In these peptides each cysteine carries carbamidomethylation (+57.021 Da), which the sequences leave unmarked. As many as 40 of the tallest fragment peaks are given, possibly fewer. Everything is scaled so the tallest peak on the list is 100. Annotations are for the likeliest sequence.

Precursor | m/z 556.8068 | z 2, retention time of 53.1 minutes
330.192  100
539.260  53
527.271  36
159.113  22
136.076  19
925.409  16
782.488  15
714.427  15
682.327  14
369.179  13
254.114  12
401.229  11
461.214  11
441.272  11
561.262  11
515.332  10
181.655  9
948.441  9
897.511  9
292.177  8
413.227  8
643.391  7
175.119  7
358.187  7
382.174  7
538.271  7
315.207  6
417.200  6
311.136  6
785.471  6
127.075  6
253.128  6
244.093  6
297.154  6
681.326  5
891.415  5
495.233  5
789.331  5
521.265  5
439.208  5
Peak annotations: {"175.119": "y1 +R", "515.332": "y5", "782.488": "y8 +PAV", "897.511": "y9 +D"}
Best match: SQDPAVAAVVR - 90%
Modified residues: none
Chemical formula: C47H81N15O16
Precursor mass error: +0.4 ppm
Explained intensity: 8%
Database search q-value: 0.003
Protein: Probable transcriptional regulatory protein (Probably TetR/AcrR-family) (Rv0302, O07229)
Residues: 120-130
Order not shown by the fragments: S1-Q2, P4-V6, A7-V10

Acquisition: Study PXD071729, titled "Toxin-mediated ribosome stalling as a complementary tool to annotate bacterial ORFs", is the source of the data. The specimen is from Mycobacterium tuberculosis H37Rv. Enzyme: trypsin. The peptides were measured on Orbitrap Eclipse.